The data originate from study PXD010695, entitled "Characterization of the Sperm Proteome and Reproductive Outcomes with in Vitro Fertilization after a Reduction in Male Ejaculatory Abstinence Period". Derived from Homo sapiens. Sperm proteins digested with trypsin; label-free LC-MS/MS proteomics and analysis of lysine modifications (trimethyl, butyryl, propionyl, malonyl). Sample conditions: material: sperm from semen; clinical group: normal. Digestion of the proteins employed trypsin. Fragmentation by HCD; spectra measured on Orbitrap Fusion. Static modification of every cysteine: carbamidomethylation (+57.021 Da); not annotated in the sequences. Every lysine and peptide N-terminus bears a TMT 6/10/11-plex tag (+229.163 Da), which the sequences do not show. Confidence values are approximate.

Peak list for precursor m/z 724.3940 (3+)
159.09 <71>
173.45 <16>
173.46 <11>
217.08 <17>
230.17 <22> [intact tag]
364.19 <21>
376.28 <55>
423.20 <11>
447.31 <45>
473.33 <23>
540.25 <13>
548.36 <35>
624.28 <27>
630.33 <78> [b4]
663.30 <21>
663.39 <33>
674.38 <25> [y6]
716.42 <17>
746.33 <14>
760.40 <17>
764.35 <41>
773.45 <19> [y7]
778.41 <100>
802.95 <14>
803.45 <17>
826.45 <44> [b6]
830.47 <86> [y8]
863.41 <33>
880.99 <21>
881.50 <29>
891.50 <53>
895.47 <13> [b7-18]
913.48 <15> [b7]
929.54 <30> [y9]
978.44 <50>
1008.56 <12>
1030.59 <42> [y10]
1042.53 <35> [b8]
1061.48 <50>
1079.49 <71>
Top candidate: AAEEPVSEVTVGVSVLAER
Chance of being right: 0.99
Not ruled out: none close
Chemical formula: C91[13C]4H160N23[15N]O33
Calculated monoisotopic mass: 2170.1684 Da
Error: -3.8 ppm
Share of listed intensity explained: 30%
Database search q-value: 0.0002
Order not shown by the fragments: A1-E4, P5-V6, S14-R19